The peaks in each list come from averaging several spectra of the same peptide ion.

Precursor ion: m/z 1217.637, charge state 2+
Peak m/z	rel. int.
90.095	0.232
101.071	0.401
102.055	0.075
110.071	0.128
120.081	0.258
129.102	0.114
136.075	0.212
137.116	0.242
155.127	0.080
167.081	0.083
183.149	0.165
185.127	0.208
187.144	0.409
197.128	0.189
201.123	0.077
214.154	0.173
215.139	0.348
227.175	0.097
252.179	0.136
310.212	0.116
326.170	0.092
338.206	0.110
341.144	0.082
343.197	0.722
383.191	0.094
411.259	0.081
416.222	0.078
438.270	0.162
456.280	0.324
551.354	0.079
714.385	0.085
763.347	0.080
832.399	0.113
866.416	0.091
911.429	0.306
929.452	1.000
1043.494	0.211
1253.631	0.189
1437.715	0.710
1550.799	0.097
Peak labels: 929.452 is y(8); 343.197 is b(3); 1437.715 is y(13); 187.144 is a(2); 101.071 is Imm-Q; 215.139 is b(2); 456.280 is b(4); 120.081 is Imm-F; 1043.494 is y(9); 185.127 is y(1); 1253.631 is y(11); 197.128 is b(2)-18; 438.270 is b(4)-18; 832.399 is y(7); 227.175 is int(LL); 1550.799 is y(14); 326.170 is b(3)-17; 551.354 is b(5)-18; 102.055 is Imm-E
Putative peptide: TIQLLEGELPSPINPPSGC(cam)VFR(+10), 0.90
PTMs: carbamidomethylation on C19 and a heavy SILAC label on R22; Elemental formula: C102[13C]6H174N24[15N]4O33S; Theoretical neutral mass: 2433.2602 Da; Cleavages seen: 10 of 21; Order not shown by the fragments: T1-I2, L5-E8, P10-S11, P12-I13, P16-F21

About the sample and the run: The analysed material came from Escherichia coli. Fragmentation type: HCD.